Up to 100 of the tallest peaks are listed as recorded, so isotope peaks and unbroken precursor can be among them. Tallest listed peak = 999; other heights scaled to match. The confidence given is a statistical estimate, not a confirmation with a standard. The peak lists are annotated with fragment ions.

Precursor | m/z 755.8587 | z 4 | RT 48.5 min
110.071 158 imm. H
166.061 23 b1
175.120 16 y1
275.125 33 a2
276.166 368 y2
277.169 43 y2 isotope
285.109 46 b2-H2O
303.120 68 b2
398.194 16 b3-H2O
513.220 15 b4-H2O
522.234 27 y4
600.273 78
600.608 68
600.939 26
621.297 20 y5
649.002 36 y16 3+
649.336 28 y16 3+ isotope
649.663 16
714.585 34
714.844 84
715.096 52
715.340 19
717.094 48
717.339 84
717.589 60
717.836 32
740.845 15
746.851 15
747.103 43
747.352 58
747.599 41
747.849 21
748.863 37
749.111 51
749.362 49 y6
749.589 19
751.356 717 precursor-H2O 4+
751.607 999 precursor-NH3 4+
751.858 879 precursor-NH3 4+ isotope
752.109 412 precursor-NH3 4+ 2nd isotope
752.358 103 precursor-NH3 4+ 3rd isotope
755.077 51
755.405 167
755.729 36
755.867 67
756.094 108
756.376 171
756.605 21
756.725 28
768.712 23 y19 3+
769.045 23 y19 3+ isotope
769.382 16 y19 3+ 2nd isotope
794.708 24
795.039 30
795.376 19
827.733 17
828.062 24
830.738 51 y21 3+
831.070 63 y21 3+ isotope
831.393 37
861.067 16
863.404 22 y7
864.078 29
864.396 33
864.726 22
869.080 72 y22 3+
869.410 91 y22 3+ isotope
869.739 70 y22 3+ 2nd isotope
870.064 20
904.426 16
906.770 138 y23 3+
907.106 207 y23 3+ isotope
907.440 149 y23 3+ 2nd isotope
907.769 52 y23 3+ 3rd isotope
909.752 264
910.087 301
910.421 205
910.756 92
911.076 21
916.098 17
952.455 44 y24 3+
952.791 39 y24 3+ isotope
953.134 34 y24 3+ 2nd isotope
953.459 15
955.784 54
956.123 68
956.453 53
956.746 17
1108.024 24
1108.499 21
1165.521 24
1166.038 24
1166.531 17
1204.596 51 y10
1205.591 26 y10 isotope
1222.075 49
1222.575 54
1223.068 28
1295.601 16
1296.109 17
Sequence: (fo)-HHLDGETEEERIRADIVENQVMDTR, probability 85%
PTMs: formylation on the N-terminus
Formula: C123H198N40O47S
Explained intensity: 62%
Bond coverage: 13 of 24
From protein: Glutathione S-transferase Mu 1 (Gstm1, P10649)
Species: Mus musculus
Precursor neutral mass: 3019.406 Da
Order not fixed by the main ion series: G5-E6, T7-E9, E10-D15, I16-E18, M22-D23

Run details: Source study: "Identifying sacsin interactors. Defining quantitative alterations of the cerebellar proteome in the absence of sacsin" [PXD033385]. The study covers Homo sapiens and Mus musculus. Conditions of this sample: strain: C57BL/6; material: cerebellum; genotype: Sacs knockout; extract: whole tissue lysate (8 M urea); method: Orbitrap Exploris 480. The digestion used trypsin. Fragmentation was done with HCD.